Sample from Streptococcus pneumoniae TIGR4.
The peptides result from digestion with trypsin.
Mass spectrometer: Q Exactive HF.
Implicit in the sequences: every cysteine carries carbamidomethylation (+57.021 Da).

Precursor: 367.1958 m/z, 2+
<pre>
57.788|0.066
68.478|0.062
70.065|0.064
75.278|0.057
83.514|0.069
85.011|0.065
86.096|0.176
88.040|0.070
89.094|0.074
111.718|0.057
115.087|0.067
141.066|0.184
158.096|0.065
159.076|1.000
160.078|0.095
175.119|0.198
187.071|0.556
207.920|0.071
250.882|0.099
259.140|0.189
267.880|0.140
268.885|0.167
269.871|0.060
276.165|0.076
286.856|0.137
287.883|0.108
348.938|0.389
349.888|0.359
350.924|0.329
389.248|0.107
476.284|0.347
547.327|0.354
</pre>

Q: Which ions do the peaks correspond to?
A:
y1 +R	175.119
y2 +T	276.165
y3 +L	389.248
y4 +S	476.284
y5 +A	547.327
b2 +DA	187.071
y2-NH3	259.140
a1	88.040
a2	159.076
immonium L/I	86.096
a2 iso1	160.078

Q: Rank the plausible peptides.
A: DAASLTR (confidence 0.99)

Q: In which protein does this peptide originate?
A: Penicillin-binding protein 2x (pbpX, P14677), residues 506 to 512.

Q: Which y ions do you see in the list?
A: y1, y2, y3, y4 and y5.

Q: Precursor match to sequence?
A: The theoretical m/z is 367.1956, which gives an error of +0.6 ppm.